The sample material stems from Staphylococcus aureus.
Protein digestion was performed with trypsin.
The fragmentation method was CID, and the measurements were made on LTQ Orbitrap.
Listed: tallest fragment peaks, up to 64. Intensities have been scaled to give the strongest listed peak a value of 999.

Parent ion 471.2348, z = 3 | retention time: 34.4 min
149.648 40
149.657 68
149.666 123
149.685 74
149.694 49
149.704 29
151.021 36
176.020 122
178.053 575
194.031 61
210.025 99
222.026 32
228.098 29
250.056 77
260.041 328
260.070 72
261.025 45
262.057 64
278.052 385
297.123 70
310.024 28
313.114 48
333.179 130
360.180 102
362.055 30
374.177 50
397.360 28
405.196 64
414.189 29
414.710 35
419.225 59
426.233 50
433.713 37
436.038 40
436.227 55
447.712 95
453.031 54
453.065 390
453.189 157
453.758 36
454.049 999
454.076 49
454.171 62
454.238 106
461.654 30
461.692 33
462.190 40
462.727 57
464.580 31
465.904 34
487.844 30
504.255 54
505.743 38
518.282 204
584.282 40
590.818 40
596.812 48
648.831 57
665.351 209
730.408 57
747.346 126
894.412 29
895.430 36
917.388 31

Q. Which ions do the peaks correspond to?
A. [(405.196, "y3 +EEK"), (518.282, "y4 +L"), (665.351, "y5 +F"), (333.179, "y5(2+)"), (414.710, "y6(2+) +Y"), (648.831, "y10(2+)"), (584.282, "b5"), (747.346, "b6 +Y"), (374.177, "b6(2+)"), (894.412, "b7 +F"), (447.712, "b7(2+)"), (504.255, "b8(2+) +L")]

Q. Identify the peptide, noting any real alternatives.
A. DGKPWYFLEEK - 0.99

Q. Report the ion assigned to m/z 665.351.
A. It is y5 at m/z 665.351: the last 5 residues (FLEEK), charge 1+.